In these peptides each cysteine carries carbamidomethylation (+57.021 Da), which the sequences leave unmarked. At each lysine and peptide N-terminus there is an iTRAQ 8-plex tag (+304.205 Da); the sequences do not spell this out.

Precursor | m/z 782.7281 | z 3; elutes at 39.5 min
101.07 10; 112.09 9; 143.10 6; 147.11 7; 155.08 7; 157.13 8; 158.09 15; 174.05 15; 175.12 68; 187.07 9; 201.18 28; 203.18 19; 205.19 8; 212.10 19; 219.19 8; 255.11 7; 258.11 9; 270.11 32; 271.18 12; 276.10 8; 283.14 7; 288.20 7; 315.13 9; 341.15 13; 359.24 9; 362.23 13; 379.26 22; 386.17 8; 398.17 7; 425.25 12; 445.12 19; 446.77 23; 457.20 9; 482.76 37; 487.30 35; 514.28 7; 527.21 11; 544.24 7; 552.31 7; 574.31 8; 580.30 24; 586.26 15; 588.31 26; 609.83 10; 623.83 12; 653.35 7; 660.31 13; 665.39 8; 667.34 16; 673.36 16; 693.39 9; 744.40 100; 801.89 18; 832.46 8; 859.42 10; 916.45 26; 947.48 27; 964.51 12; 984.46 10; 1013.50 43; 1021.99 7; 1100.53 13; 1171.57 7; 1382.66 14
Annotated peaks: y1 (175.12), y2 (288.20), y3 (359.24), y4 (487.30), y6 (673.36), y7 (744.40), y8 (859.42), y9 (916.45), y10 (1013.50), y11 (1100.53), y12 (1171.57), y14 (1382.66), b1 (362.23), b2 (580.30), b3 (693.39), b4++ (425.25), b5 (964.51), b5++ (482.76), b7++ (588.31), b8++ (623.83), b9++ (667.34), b12++ (801.89), y1-NH3 (158.09), y2-NH3 (271.18), y18-NH3++ (984.46), b4-NH3 (832.46), b5-NH3 (947.48), a2 (552.31), a3 (665.39), internal PG (155.08), internal DA (187.07), internal PN (212.10), internal EQ (258.11), internal PGD (270.11), internal PNA (283.14), internal GEQ (315.13), internal PGDA (341.15), internal AGEQ (386.17), internal DPNA (398.17), internal PGDAGE (527.21), immonium Q (101.07), immonium R-NH3 (112.09)
Hits: {"GW(+31.99)LRDPNASPGDAGEQAIR": "90%"}
Formula: C92[13C]7H156N31[15N]O34
Mass error: -1.8 ppm
Cleavages seen: 16 of 18
Protein match: Vinculin (Vcl, P85972)
Position in protein: 282-300
Neutral mass: 2345.162 Da

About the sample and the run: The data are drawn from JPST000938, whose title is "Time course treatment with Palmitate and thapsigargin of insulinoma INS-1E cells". Taxonomy: Rattus rattus. The sample: material: INS-1E insulinoma cells; strain: INS-1E. Protein cleavage by trypsin. These are HCD spectra acquired on LTQ Orbitrap Velos.